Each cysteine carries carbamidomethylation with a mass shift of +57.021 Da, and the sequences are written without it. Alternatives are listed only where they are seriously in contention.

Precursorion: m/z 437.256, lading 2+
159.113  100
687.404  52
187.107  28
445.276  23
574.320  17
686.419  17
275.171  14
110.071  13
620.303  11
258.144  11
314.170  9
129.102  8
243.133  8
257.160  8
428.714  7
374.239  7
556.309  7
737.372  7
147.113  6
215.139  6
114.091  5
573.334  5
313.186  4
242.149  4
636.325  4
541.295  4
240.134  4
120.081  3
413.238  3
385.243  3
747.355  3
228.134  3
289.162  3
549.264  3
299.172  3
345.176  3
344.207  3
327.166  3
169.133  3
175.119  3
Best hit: SVLQ[+0.9840]AVQK (80%); alternatively SVIQ[+0.9840]AVQK (20%)
Matched peaks, taking the likeliest candidate:
ion	m/z
y1-H2O	129.10
y1	147.11
a2	159.11
b2	187.11
int(LQ[+0.9840]-CO)	215.14
int(VQ)	228.13
int(LQ[+0.9840])	243.13
y2-H2O	257.16
y2-NH3	258.14
y2	275.17
int(AVQ)	299.17
int(LQ[+0.9840]A)	314.17
y6^2	344.21
y3	374.24
int(VLQ[+0.9840]A)	413.24
y4	445.28
y5	574.32
y6	687.40

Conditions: The sample was taken from Homo sapiens. Cleavage enzyme: trypsin. Fragmentation | HCD.